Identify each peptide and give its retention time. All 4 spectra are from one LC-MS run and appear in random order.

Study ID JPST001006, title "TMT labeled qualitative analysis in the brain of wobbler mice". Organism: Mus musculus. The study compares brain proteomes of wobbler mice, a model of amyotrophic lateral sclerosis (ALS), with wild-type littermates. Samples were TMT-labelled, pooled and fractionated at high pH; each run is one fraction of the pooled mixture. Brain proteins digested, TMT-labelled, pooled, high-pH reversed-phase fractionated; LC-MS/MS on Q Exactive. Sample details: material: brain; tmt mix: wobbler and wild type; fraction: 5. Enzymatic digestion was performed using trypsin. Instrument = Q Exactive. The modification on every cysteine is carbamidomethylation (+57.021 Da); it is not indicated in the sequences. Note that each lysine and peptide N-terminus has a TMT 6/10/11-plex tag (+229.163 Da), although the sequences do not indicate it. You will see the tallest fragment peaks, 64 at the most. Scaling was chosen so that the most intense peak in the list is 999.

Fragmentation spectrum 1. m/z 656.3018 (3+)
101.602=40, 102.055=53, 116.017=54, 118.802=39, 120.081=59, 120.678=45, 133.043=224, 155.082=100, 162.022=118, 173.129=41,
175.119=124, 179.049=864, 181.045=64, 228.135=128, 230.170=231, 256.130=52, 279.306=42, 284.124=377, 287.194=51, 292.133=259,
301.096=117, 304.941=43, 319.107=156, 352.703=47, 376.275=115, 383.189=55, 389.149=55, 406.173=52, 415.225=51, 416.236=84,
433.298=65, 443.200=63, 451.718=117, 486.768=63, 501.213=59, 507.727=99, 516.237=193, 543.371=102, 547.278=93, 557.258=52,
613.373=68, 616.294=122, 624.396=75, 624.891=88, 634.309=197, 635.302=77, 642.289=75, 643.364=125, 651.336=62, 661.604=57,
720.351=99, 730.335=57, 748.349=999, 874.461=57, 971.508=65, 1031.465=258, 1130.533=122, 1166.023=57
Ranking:
#1 GEMSNPGEVCSALNLC, near certain
Matched peaks:
101.602=40 ?, 102.055=53 E immonium, 116.017=54 ?, 118.802=39 ?, 120.081=59 ?, 120.678=45 ?, 133.043=224 C(cam) immonium, 155.082=100 internal PG, 162.022=118 ?, 173.129=41 ?,
175.119=124 ?, 179.049=864 y1, 181.045=64 ?, 228.135=128 internal LN, 230.170=231 tag ion, 256.130=52 ?, 279.306=42 ?, 284.124=377 internal PGE, 287.194=51 b1, 292.133=259 y2,
301.096=117 internal CSA-H2O, 304.941=43 ?, 319.107=156 internal CSA, 352.703=47 ?, 376.275=115 ?, 383.189=55 ?, 389.149=55 y3-NH3, 406.173=52 y3, 415.225=51 ?, 416.236=84 b2,
433.298=65 ?, 443.200=63 ?, 451.718=117 ?, 486.768=63 ?, 501.213=59 ?, 507.727=99 ?, 516.237=193 ?, 543.371=102 ?, 547.278=93 b3, 557.258=52 ?,
613.373=68 ?, 616.294=122 b4-H2O, 624.396=75 ?, 624.891=88 ?, 634.309=197 b4, 635.302=77 ?, 642.289=75 ?, 643.364=125 ?, 651.336=62 ?, 661.604=57 ?,
720.351=99 a5, 730.335=57 b5-H2O, 748.349=999 b5, 874.461=57 ?, 971.508=65 ?, 1031.465=258 b8, 1130.533=122 b9, 1166.023=57 ?
Retention time: 42.0 min

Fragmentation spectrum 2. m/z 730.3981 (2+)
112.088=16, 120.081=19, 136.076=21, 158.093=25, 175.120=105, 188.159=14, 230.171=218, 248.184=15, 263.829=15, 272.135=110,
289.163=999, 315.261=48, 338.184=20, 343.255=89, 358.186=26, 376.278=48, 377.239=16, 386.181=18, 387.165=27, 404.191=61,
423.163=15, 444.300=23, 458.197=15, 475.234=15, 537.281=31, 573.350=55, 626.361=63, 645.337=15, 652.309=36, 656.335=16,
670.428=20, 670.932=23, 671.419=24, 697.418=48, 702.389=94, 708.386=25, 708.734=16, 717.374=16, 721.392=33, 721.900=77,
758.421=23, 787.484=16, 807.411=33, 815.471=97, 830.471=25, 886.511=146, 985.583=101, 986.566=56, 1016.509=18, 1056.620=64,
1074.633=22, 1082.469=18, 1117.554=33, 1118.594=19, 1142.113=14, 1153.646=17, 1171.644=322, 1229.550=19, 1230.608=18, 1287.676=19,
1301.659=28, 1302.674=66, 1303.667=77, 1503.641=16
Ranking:
#1 LTEELAVAN(+0.98)NR, near certain
Matched peaks:
112.088=16 R-NH3 immonium, 120.081=19 ?, 136.076=21 ?, 158.093=25 y1-NH3, 175.120=105 y1, 188.159=14 ?, 230.171=218 tag ion, 248.184=15 ?, 263.829=15 ?, 272.135=110 y2-NH3,
289.163=999 y2, 315.261=48 a1, 338.184=20 ?, 343.255=89 b1, 358.186=26 ?, 376.278=48 ?, 377.239=16 ?, 386.181=18 y3-H2O, 387.165=27 y3-NH3, 404.191=61 y3,
423.163=15 ?, 444.300=23 b2, 458.197=15 y4-NH3, 475.234=15 y4, 537.281=31 ?, 573.350=55 b3, 626.361=63 ?, 645.337=15 y6, 652.309=36 ?, 656.335=16 ?,
670.428=20 ?, 670.932=23 ?, 671.419=24 ?, 697.418=48 ?, 702.389=94 b4, 708.386=25 ?, 708.734=16 ?, 717.374=16 ?, 721.392=33 prec-H2O 2+, 721.900=77 prec-NH3 2+,
758.421=23 y7, 787.484=16 a5, 807.411=33 ?, 815.471=97 b5, 830.471=25 ?, 886.511=146 b6, 985.583=101 b7, 986.566=56 ?, 1016.509=18 y9, 1056.620=64 b8,
1074.633=22 ?, 1082.469=18 ?, 1117.554=33 y10, 1118.594=19 ?, 1142.113=14 ?, 1153.646=17 b9-H2O, 1171.644=322 b9, 1229.550=19 ?, 1230.608=18 ?, 1287.676=19 ?,
1301.659=28 ?, 1302.674=66 ?, 1303.667=77 ?, 1503.641=16 ?
Retention time: 33.2 min

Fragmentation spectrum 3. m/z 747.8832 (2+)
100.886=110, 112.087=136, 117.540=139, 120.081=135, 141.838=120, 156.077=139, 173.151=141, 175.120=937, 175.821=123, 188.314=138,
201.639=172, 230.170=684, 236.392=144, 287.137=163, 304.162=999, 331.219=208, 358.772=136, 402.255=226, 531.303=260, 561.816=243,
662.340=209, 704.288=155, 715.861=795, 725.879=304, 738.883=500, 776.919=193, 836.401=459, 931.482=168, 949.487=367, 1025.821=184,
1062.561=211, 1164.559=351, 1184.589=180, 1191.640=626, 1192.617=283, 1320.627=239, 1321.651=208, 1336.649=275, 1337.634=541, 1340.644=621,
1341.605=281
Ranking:
#1 TAEMSSILEER, near certain
Matched peaks:
100.886=110 ?, 112.087=136 R-NH3 immonium, 117.540=139 ?, 120.081=135 ?, 141.838=120 ?, 156.077=139 ?, 173.151=141 ?, 175.120=937 y1, 175.821=123 ?, 188.314=138 ?,
201.639=172 ?, 230.170=684 tag ion, 236.392=144 ?, 287.137=163 y2-NH3, 304.162=999 y2, 331.219=208 b1, 358.772=136 ?, 402.255=226 b2, 531.303=260 b3, 561.816=243 ?,
662.340=209 b4, 704.288=155 ?, 715.861=795 ?, 725.879=304 ?, 738.883=500 prec-H2O 2+, 776.919=193 ?, 836.401=459 b6, 931.482=168 b7-H2O, 949.487=367 b7, 1025.821=184 ?,
1062.561=211 b8, 1164.559=351 y10, 1184.589=180 ?, 1191.640=626 ?, 1192.617=283 ?, 1320.627=239 ?, 1321.651=208 ?, 1336.649=275 ?, 1337.634=541 ?, 1340.644=621 ?,
1341.605=281 ?
Retention time: 36.5 min

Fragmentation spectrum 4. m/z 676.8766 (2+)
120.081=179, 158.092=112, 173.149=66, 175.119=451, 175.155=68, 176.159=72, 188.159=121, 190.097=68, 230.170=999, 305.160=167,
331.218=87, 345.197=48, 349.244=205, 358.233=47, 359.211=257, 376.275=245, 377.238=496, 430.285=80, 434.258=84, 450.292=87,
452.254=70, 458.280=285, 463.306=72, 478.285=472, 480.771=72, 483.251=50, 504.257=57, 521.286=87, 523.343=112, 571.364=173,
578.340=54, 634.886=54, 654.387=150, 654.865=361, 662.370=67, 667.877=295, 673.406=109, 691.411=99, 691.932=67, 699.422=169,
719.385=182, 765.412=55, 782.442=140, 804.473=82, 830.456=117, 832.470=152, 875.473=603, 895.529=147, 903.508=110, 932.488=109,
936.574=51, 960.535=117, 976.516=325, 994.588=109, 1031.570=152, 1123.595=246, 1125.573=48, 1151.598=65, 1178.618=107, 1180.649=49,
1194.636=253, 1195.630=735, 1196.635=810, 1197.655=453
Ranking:
#1 FTPSGIAGAFR, near certain
Matched peaks:
120.081=179 F immonium, 158.092=112 y1-NH3, 173.149=66 ?, 175.119=451 y1, 175.155=68 ?, 176.159=72 ?, 188.159=121 ?, 190.097=68 ?, 230.170=999 tag ion, 305.160=167 y2-NH3,
331.218=87 ?, 345.197=48 ?, 349.244=205 a1, 358.233=47 ?, 359.211=257 ?, 376.275=245 ?, 377.238=496 b1, 430.285=80 ?, 434.258=84 ?, 450.292=87 a2,
452.254=70 ?, 458.280=285 ?, 463.306=72 ?, 478.285=472 b2, 480.771=72 ?, 483.251=50 ?, 504.257=57 y5-NH3, 521.286=87 y5, 523.343=112 ?, 571.364=173 ?,
578.340=54 ?, 634.886=54 ?, 654.387=150 ?, 654.865=361 ?, 662.370=67 b4, 667.877=295 prec-H2O 2+, 673.406=109 ?, 691.411=99 ?, 691.932=67 ?, 699.422=169 ?,
719.385=182 b5, 765.412=55 ?, 782.442=140 ?, 804.473=82 ?, 830.456=117 ?, 832.470=152 b6, 875.473=603 y9, 895.529=147 ?, 903.508=110 b7, 932.488=109 ?,
936.574=51 ?, 960.535=117 b8, 976.516=325 y10, 994.588=109 ?, 1031.570=152 b9, 1123.595=246 ?, 1125.573=48 ?, 1151.598=65 ?, 1178.618=107 ?, 1180.649=49 ?,
1194.636=253 ?, 1195.630=735 ?, 1196.635=810 ?, 1197.655=453 ?
Retention time: 42.5 min